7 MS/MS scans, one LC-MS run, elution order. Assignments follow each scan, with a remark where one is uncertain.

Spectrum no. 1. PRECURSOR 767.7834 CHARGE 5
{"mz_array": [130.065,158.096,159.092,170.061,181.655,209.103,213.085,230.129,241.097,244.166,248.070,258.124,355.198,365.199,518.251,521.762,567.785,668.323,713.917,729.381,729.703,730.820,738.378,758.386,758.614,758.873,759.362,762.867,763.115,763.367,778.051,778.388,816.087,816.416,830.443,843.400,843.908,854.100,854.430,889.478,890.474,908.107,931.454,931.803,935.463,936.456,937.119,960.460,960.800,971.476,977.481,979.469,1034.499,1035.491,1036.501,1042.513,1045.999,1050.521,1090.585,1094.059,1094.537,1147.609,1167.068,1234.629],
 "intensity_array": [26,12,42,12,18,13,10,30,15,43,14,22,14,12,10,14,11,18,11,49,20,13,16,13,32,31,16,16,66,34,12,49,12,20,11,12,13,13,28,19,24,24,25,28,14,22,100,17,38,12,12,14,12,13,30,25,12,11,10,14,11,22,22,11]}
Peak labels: y7 = 729.381; y7++ = 365.199; y8 +T = 830.443; y10 +PD = 1042.513; y10++ = 521.762; b2 +HA = 209.103; b7 = 738.378; b27+++ = 931.454; b9-H2O = 890.474
Putative IDs:
  HATVTDLLGTTTVAAAHHPHGYLSQPDPDTPALTGDR via the M+1 peak (confidence 0.60)

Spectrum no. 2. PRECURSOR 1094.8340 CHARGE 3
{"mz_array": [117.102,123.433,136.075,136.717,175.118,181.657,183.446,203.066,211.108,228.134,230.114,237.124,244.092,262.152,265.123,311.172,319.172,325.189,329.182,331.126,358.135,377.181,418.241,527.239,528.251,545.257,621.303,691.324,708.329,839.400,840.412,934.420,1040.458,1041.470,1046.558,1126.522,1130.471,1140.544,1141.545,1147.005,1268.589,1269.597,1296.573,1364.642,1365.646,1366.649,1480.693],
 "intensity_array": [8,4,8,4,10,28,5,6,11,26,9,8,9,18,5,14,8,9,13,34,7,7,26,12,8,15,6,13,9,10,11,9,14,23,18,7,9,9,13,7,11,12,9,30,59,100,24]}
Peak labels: y1 +R = 175.118; y2 +S = 262.152; y3 +D = 377.181; y9 = 1130.471; b2 +VQ = 228.134; b3 +T = 329.182; b2-NH3 = 211.108; b3-H2O = 311.172; immonium Y = 136.075
Putative IDs:
  VQTYTVAYTAQFHNPLTTDNQM[Oxidation]SYNDSR via the M+1 peak (confidence 0.60)

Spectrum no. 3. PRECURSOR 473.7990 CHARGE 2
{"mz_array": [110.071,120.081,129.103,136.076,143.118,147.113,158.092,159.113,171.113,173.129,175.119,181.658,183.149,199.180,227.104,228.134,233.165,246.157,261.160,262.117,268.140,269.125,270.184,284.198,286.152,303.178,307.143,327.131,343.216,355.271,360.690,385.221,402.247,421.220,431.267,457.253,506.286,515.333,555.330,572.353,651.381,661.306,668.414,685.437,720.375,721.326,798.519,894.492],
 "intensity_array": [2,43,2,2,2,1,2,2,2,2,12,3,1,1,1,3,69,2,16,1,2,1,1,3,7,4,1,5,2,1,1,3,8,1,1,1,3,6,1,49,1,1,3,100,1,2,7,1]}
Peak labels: y1 +R = 175.119; y2 +Q = 303.178; y3 +V = 402.247; y4 +L = 515.333; y5 +G = 572.353; y6 +L = 685.437; y7 +I = 798.519; b2 +FI = 261.160; b4 +LG = 431.267; y1-NH3 = 158.092; y2-NH3 = 286.152; y3-NH3 = 385.221; y5-NH3 = 555.330; y6-NH3 = 668.414; a2 = 233.165; LG-CO internal = 143.118; LG internal = 171.113; VQ internal = 228.134; GLV internal = 270.184; ILG internal = 284.198; immonium F = 120.081
Putative IDs:
  FILGLVQR via the M+1 peak (confidence 0.99)
Elemental formula: C45H76N12O10
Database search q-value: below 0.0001
Protein's organism: Mycobacterium tuberculosis

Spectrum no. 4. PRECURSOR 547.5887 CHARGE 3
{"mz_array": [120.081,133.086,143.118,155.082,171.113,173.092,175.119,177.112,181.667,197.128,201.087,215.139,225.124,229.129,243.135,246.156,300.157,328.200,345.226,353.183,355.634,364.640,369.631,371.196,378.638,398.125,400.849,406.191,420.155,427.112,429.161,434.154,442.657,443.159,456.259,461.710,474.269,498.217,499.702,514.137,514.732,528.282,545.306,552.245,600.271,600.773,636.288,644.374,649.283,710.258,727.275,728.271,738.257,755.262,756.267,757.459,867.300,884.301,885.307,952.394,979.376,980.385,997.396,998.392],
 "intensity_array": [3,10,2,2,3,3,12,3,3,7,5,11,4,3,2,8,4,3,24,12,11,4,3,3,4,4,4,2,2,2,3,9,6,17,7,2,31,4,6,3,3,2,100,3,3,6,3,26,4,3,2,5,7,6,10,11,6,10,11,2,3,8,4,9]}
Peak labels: no assignments
Putative IDs: unidentified

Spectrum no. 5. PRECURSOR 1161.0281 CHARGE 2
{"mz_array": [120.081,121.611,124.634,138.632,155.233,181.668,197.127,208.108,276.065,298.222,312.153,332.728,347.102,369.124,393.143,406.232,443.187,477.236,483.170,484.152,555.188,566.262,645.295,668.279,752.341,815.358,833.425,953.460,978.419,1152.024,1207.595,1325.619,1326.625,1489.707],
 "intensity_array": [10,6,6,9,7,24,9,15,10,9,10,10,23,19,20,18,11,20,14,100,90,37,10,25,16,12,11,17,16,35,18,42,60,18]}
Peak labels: y4 = 406.232; y5 +C[Carbamidomethyl] = 566.262; y6 +W = 752.341; y11 = 1325.619; b2-H2O = 208.108; b3-NH3 = 369.124; b4-H2O = 483.170; b4-NH3 = 484.152; b5-NH3 = 555.188; b6-NH3 = 668.279; b8-NH3 = 978.419; prec-NH3++ = 1152.024; C[Carbamidomethyl]D internal = 276.065; C[Carbamidomethyl]DA internal = 347.102; EFSL internal = 477.236; immonium F = 120.081; y11 isotope = 1326.625
Putative IDs:
  QPC[Carbamidomethyl]DALFYPEFSLWC[Carbamidomethyl]GTTK via the M+1 peak (confidence 0.60)

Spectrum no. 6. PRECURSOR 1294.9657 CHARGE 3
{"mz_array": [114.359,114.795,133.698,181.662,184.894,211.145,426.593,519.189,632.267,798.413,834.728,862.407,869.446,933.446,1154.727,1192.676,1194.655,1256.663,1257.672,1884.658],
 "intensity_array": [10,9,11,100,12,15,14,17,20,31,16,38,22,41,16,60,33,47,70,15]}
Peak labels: y8 = 862.407; y9 +A = 933.446; y12 +PLL = 1256.663; b5 = 519.189; b6 +L = 632.267; y9-CH4SO = 869.446; y16-NH3++ = 798.413; y12 isotope = 1257.672
Putative IDs:
  AC[Carbamidomethyl]TDALLDSGTTSIAYETVQTADGALPLLAPM[Oxidation]SEVAGR via the M+1 peak (confidence 0.60)

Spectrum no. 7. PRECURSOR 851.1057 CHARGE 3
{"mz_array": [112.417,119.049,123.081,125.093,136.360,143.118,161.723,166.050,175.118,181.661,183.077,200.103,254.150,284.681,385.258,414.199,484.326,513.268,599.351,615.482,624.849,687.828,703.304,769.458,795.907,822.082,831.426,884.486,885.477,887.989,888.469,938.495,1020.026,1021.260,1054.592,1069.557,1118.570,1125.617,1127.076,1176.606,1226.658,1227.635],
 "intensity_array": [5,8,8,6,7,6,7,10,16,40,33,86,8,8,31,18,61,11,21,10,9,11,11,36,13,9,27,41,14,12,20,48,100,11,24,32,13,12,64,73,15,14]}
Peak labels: y1 +R = 175.118; y3 +PL = 385.258; y4 +V = 484.326; y5 +D = 599.351; y7 +GL = 769.458; y8 +D = 884.486; y10 +GL = 1054.592; y11 +A = 1125.617; y15++ = 795.907; y16++ +A = 831.426; y18++ +TL = 938.495; y19++ +Y = 1020.026; y20++ +V = 1069.557; y21++ +D = 1127.076; y22++ +V = 1176.606; b2 +AQ = 200.103; b4 +VD = 414.199; b5 +V = 513.268; y21-NH3++ = 1118.570; b2-NH3 = 183.077
Putative IDs:
  AQVDVYTLANEVTAGLDGLDVPLR plus a sodium ion in place of a proton (+21.982 Da), site not determined (confidence 0.90)
Protein's organism: Mycobacterium tuberculosis

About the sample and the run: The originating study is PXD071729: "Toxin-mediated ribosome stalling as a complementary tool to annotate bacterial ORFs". Sample organism: Mycobacterium tuberculosis H37Rv. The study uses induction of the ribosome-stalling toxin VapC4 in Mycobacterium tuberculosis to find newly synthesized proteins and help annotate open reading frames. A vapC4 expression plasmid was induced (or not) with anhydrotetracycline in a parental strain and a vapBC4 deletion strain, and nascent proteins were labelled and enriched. The peptides result from digestion with trypsin. These spectra were measured on Orbitrap Eclipse.